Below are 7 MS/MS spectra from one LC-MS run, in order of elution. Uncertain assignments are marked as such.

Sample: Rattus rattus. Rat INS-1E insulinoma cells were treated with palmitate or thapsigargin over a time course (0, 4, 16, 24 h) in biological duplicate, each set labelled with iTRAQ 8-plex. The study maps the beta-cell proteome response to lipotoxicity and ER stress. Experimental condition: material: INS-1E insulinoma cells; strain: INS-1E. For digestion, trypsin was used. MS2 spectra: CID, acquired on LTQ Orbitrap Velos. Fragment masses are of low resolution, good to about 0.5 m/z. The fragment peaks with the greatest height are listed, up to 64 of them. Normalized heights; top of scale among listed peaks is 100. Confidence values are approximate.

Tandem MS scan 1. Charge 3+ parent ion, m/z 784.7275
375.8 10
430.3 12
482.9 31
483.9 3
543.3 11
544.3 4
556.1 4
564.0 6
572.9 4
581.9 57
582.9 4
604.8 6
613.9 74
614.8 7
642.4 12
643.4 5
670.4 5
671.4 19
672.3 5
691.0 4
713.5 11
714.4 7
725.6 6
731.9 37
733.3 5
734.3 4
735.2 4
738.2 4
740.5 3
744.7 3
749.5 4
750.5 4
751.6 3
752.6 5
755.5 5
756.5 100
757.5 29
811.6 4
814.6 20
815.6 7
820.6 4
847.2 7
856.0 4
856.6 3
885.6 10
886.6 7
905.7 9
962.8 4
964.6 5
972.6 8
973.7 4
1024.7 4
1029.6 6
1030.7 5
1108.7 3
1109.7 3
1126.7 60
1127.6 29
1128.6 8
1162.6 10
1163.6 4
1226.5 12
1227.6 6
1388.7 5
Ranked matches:
#1 (+304.21)-SRSDVDM(+15.99)DPGSATAVLGPTR [0.99]
Ions assigned: 430.3 y(4), 543.3 y(5), 642.4 y(6), 713.5 y(7), 814.6 y(8), 885.6 y(9), 972.6 y(10), 1029.6 y(11), 1126.7 y(12), 564.0 y(12)++, 1388.7 y(14), 752.6 y(15)++, 750.5 b(4), 375.8 b(4)++, 964.6 b(6), 482.9 b(6)++, 1226.5 b(8), 613.9 b(8)++, 691.0 b(10)++, 820.6 b(13)++, 856.0 b(14)++, 905.7 b(15)++, 544.3 y(5) 13C, 643.4 y(6) 13C, 815.6 y(8) 13C, 886.6 y(9) 13C, 973.7 y(10) 13C, 1030.7 y(11) 13C, 1127.6 y(12) 13C, 1227.6 b(8) 13C

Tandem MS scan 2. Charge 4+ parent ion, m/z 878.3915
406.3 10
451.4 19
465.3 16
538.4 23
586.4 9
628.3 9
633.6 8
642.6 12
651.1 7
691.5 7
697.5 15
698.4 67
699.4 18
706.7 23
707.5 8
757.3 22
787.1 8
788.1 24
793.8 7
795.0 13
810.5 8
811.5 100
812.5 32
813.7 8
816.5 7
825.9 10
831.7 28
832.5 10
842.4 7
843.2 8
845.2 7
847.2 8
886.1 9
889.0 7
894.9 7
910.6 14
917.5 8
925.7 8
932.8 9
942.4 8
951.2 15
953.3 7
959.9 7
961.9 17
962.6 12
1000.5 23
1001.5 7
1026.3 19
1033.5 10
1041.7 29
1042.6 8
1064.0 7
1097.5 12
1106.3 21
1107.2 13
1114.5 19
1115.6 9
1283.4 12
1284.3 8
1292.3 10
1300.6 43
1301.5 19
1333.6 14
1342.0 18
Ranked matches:
#1 (+304.21)-C(+57.02)YENENGEC(+57.02)QC(+57.02)TSYGTQNTVIC(+57.02)SK(+304.21) [0.99]
Ions assigned: 451.4 y(1), 538.4 y(2), 698.4 y(3), 811.5 y(4), 406.3 y(4)++, 910.6 y(5), 788.1 y(11)++, 831.7 y(12)++, 961.9 y(14)++, 1026.3 y(15)++, 1106.3 y(16)++, 465.3 b(1), 628.3 b(2), 757.3 b(3), 1000.5 b(5), 1114.5 b(6), 1300.6 b(8), 959.9 b(13)-H2O++, 1292.3 b(19)-H2O++, 699.4 y(3) 13C, 812.5 y(4) 13C, 1001.5 b(5) 13C, 1115.6 b(6) 13C, 1301.5 b(8) 13C

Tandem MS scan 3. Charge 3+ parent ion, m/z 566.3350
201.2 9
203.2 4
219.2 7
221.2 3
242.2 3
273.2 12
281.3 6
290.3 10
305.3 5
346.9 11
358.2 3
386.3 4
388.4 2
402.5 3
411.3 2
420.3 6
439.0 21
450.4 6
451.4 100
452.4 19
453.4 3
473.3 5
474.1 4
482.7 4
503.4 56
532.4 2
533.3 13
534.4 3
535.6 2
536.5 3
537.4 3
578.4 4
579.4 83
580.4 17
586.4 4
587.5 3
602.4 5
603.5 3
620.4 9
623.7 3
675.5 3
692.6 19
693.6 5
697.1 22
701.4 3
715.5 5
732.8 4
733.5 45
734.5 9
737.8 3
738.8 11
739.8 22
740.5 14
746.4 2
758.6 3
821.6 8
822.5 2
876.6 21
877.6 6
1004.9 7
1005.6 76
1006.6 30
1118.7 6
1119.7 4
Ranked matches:
#1 (+304.21)-C(+57.02)LRSPSIQK(+304.21) [0.60]
Ions assigned: 451.4 y(1), 579.4 y(2), 290.3 y(2)++, 692.6 y(3), 346.9 y(3)++, 876.6 y(5), 439.0 y(5)++, 578.4 b(2), 821.6 b(4), 411.3 b(4)++, 1005.6 b(6), 503.4 b(6)++, 1118.7 b(7), 675.5 y(3)-NH3, 452.4 y(1) 13C, 580.4 y(2) 13C, 693.6 y(3) 13C, 822.5 b(4) 13C, 877.6 y(5) 13C, 1006.6 b(6) 13C

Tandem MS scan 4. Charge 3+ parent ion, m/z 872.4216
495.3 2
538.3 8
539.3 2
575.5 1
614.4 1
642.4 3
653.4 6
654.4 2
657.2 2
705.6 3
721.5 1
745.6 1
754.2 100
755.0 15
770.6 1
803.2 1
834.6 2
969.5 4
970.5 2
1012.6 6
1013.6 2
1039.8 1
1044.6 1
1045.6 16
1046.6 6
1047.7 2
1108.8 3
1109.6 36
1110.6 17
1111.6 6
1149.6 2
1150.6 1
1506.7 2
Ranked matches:
#1 (+304.21)-GM(+15.99)VLLC(+57.02)DPPYHFPDDLSYR [0.99]
Ions assigned: 538.3 y(4), 653.4 y(5), 1012.6 y(8), 1149.6 y(9), 705.6 y(11)++, 754.2 y(12)++, 721.5 b(4), 1109.6 b(7), 539.3 y(4) 13C, 654.4 y(5) 13C, 1013.6 y(8) 13C, 1110.6 b(7) 13C, 1150.6 y(9) 13C

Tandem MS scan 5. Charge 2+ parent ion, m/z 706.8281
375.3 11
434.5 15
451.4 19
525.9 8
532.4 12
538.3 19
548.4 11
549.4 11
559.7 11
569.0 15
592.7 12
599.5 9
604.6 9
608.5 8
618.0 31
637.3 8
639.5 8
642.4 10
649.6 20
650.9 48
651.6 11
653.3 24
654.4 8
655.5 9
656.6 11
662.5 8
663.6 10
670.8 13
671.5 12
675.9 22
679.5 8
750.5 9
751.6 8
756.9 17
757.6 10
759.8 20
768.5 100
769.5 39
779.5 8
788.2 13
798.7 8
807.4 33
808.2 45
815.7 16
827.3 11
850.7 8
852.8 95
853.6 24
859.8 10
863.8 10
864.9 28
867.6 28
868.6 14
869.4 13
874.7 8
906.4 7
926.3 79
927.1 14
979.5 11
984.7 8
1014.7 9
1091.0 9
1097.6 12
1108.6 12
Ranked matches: no peptide assigned

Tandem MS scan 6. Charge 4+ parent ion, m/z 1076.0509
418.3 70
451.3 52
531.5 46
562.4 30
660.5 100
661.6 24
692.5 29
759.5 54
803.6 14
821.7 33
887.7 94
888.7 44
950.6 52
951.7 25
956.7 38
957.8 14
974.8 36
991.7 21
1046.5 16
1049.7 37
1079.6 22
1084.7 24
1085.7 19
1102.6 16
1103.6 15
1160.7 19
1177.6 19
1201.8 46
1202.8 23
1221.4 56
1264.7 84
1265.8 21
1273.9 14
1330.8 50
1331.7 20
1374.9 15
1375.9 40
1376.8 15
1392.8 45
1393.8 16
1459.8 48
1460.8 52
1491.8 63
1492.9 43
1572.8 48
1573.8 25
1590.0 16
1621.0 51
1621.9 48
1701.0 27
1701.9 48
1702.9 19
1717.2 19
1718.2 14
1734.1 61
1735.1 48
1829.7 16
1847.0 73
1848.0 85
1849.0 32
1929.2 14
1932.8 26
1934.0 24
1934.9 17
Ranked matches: unassigned

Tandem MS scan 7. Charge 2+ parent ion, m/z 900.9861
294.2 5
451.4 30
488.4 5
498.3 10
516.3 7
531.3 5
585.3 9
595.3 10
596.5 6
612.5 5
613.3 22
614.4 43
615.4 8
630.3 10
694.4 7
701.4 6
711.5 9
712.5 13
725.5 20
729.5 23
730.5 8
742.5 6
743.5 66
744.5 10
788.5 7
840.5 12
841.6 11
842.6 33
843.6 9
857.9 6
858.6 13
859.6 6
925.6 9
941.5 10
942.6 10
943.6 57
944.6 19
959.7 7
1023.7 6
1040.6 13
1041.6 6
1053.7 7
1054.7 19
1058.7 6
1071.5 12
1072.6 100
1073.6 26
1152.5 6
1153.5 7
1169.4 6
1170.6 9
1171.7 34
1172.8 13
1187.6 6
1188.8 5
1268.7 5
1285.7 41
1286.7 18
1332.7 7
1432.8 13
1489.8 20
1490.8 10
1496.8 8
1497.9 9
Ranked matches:
#1 (+304.21)-M(+15.99)DYLTTFTGK(+304.21) [0.90]
Ions assigned: 451.4 y(1), 1071.5 y(7), 840.5 y(5)-NH3, 941.5 y(6)-NH3, 1053.7 y(7)-H2O, 1054.7 y(7)-NH3, 712.5 b(3)-H2O